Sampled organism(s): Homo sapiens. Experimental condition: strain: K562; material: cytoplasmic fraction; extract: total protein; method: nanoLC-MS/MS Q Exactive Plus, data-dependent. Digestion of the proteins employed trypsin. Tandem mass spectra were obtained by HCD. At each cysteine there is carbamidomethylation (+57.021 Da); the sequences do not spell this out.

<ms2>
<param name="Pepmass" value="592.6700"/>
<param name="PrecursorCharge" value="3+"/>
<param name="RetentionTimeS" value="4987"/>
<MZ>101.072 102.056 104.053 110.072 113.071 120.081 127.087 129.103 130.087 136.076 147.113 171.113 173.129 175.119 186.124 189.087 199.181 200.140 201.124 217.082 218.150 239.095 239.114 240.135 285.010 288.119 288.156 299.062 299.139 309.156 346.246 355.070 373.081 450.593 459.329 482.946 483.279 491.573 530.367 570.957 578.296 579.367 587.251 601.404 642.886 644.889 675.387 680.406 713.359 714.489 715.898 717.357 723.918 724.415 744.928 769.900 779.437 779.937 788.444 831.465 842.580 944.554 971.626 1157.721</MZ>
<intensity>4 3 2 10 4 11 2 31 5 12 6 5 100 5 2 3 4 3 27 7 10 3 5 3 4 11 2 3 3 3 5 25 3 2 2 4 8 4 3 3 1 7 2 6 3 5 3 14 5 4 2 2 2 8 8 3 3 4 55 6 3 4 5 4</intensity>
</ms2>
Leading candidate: SLSEAMSVEKIAAIKAK (almost certain, 99%)
Modified residues: none
Monoisotopic mass: 1774.9863 Da
Mass error: +1.1 ppm
Share of listed intensity explained: 66%
Cleavages seen: 14 of 16
Organism: Homo sapiens
Neutral mass: 1774.988 Da
Identified fragments: {"102.056": "immonium E", "104.053": "immonium M", "129.103": "y1-H2O", "130.087": "y1-NH3", "147.113": "y1", "173.129": "a2", "189.087": "int SE-CO", "200.140": "y2-H2O", "201.124": "b2", "217.082": "int SE", "218.150": "y2", "288.119": "int SEA", "288.156": "b3", "346.246": "y3", "459.329": "y4", "530.367": "y5", "579.367": "y11^2", "601.404": "y6", "644.889": "y12^2", "680.406": "y13^2", "714.489": "y7", "744.928": "y14^2", "779.437": "y15-H2O^2", "779.937": "b15^2", "788.444": "y15^2", "842.580": "y8", "971.626": "y9", "1157.721": "y11"}